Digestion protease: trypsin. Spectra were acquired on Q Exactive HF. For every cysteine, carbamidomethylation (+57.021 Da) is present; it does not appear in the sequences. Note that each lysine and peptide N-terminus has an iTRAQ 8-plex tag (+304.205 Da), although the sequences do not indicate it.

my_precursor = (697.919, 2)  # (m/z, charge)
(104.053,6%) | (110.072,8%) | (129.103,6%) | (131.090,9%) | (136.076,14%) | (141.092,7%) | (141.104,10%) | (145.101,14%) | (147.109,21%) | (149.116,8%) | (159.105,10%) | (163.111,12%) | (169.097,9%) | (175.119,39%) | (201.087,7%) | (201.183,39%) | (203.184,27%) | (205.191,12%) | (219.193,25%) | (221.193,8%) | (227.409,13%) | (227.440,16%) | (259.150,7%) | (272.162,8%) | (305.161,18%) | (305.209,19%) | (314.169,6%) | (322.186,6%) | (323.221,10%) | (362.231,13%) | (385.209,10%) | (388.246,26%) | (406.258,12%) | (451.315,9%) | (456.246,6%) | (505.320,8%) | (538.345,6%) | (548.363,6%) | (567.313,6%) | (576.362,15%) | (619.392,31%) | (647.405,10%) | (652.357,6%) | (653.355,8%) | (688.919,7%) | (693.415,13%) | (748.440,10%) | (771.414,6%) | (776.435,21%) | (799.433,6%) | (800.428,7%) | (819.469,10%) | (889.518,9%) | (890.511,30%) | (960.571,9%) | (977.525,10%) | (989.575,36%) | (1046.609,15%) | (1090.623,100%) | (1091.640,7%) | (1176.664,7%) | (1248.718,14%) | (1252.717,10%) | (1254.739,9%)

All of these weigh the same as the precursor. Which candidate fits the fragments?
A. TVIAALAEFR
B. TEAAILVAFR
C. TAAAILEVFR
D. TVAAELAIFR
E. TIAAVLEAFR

D, sequence TVAAELAIFR. b and y ions matched in the spectrum: 6 for A, 4 for B, 4 for C, 14 for D and 4 for E.

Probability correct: 99%
Assigned peaks:
175.119	y1 +R
322.186	y2 +F
619.392	y5 +LAI
748.440	y6 +E
819.469	y7 +A
890.511	y8 +A
989.575	y9 +V
406.258	b1 +T
505.320	b2 +V
576.362	b3 +A
647.405	b4 +A
776.435	b5 +E
889.518	b6 +L
960.571	b7 +A
305.161	y2-NH3
548.363	a3
688.919	parent-H2O^2
314.169	int AEL
385.209	int AAEL